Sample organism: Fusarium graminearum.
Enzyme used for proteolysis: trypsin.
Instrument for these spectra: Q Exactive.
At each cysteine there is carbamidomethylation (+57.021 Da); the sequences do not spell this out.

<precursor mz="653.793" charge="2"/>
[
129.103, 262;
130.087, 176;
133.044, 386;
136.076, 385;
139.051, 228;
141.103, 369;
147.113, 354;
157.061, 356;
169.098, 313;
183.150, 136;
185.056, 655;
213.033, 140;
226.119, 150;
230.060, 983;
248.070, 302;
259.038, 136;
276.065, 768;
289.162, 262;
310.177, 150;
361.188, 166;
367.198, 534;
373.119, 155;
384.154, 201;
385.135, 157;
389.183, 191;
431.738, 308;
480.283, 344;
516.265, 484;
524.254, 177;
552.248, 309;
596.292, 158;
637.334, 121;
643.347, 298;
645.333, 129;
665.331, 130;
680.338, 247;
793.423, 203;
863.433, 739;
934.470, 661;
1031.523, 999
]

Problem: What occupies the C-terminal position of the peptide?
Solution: That is lysine (K).

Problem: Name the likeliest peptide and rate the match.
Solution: CDPAGYYIGYK, probability 0.99

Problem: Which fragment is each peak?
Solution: y1-H2O = 129.103 | y1-NH3 = 130.087 | a1 = 133.044 | imm Y = 136.076 | int(PA-CO) = 141.103 | y1 = 147.113 | int(PA) = 169.098 | int(PAG) = 226.119 | a2 = 248.070 | b2 = 276.065 | y2 = 310.177 | y3 = 367.198 | b3 = 373.119 | int(GYY) = 384.154 | int(PAGY) = 389.183 | y4 = 480.283 | y9^2 = 516.265 | int(PAGYY) = 552.248 | y5 = 643.347 | int(PAGYYI) = 665.331 | y7 = 863.433 | y8 = 934.470 | y9 = 1031.523

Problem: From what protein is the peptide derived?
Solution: Proteasome alpha-type subunits domain-containing protein (FUG_LOCUS35036, A0A2H3FFK4, Gibberella zeae), residues 151 to 161.

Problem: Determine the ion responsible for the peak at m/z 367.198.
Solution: m/z 367.198: y3, the last 3 residues (GYK), charge 1+.